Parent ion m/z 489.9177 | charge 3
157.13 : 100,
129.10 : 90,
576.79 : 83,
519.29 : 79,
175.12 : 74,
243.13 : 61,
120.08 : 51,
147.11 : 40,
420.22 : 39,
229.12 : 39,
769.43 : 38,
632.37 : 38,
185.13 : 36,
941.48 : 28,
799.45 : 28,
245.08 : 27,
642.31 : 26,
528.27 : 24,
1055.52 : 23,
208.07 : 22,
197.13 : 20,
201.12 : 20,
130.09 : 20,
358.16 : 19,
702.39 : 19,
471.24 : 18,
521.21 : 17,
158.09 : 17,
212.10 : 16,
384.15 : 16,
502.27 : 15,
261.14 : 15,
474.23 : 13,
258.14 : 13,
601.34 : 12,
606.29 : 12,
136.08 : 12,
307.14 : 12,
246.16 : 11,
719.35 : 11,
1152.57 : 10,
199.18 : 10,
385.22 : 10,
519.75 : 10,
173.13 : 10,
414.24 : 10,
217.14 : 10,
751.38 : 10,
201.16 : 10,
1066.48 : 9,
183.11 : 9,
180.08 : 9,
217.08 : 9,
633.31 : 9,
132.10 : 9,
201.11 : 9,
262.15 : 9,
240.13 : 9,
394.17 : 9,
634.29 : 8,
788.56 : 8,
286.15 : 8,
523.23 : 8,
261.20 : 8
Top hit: AIMPNGDHIVSASR
Reliability: confident, 99%
Elemental formula: C61H102N20O20S; Intensity explained: 51%; Taxon: Homo sapiens
Labelled peaks:
157.13 : 100 "a2",
129.10 : 90 "unassigned",
576.79 : 83 "y11^2",
519.29 : 79 "y5",
175.12 : 74 "y1",
243.13 : 61 "unassigned",
120.08 : 51 "unassigned",
147.11 : 40 "unassigned",
420.22 : 39 "y4",
229.12 : 39 "unassigned",
769.43 : 38 "y7",
632.37 : 38 "y6",
185.13 : 36 "b2",
941.48 : 28 "y9",
799.45 : 28 "unassigned",
245.08 : 27 "unassigned",
642.31 : 26 "y12^2",
528.27 : 24 "y10^2",
1055.52 : 23 "y10",
208.07 : 22 "unassigned",
197.13 : 20 "unassigned",
201.12 : 20 "unassigned",
130.09 : 20 "unassigned",
358.16 : 19 "unassigned",
702.39 : 19 "unassigned",
471.24 : 18 "y9^2",
521.21 : 17 "internal PNGDH",
158.09 : 17 "y1-NH3",
212.10 : 16 "internal PN",
384.15 : 16 "internal PNGD",
502.27 : 15 "unassigned",
261.14 : 15 "unassigned",
474.23 : 13 "unassigned",
258.14 : 13 "internal VSA",
601.34 : 12 "unassigned",
606.29 : 12 "unassigned",
136.08 : 12 "unassigned",
307.14 : 12 "unassigned",
246.16 : 11 "unassigned",
719.35 : 11 "unassigned",
1152.57 : 10 "y11",
199.18 : 10 "unassigned",
385.22 : 10 "y7^2",
519.75 : 10 "y10-NH3^2",
173.13 : 10 "unassigned",
414.24 : 10 "unassigned",
217.14 : 10 "unassigned",
751.38 : 10 "unassigned",
201.16 : 10 "unassigned",
1066.48 : 9 "unassigned",
183.11 : 9 "unassigned",
180.08 : 9 "unassigned",
217.08 : 9 "unassigned",
633.31 : 9 "y12-H2O^2",
132.10 : 9 "unassigned",
201.11 : 9 "unassigned",
262.15 : 9 "y2",
240.13 : 9 "internal VSA-H2O",
394.17 : 9 "unassigned",
634.29 : 8 "internal PNGDHI",
788.56 : 8 "unassigned",
286.15 : 8 "unassigned",
523.23 : 8 "unassigned",
261.20 : 8 "unassigned"

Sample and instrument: Taxonomy: Homo sapiens. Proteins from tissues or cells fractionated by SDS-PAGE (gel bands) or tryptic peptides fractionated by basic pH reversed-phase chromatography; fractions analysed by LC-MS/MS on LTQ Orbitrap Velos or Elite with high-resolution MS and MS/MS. Experimental condition: clinical group: histologically normal; time: adult; material: gallbladder; extract: basic reversed-phase peptide fractionation; method: basic reversed-phase fractionation, LTQ Orbitrap Elite; fraction: 10. Fragmentation method: HCD.